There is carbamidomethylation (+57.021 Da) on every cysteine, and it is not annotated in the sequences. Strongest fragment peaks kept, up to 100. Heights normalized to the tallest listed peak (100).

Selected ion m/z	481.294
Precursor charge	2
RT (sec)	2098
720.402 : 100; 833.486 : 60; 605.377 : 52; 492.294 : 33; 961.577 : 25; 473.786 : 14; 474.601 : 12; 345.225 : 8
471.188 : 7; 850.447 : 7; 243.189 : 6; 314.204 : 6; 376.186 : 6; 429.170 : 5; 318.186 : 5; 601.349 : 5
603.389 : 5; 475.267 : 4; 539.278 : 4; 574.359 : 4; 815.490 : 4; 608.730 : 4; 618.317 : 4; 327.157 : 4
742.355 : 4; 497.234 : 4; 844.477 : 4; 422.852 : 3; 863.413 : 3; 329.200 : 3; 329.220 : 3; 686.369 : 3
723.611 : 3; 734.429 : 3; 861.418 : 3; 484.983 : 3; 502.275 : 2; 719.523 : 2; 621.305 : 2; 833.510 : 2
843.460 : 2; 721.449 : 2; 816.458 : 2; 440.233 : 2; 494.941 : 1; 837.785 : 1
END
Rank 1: KIDLFLGR - 0.99
PTMs: none
Formula: C45H76N12O11
Calculated mass: 960.5757 Da
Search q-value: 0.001
From protein: Tryptophan halogenase superfamily protein (CCNA_01022, A0A0H3C6Y9)
Location: 420-427
Organism: Caulobacter vibrioides
Order not shown by the fragments: L6-R8
Peaks accounted for: y6 720.40, y7 833.49, y5 605.38, y4 492.29, p 961.58, y3 345.23, int DLF 376.19, y4-NH3 475.27, a3 329.22, y7-NH3 816.46

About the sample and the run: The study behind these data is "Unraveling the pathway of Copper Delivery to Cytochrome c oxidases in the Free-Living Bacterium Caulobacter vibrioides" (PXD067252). Derived from Caulobacter vibrioides NA1000. Sample details: strain: NA1000; material: whole cells. Proteins were proteolysed with trypsin. The mass spectrometer used for acquisition was timsTOF Pro.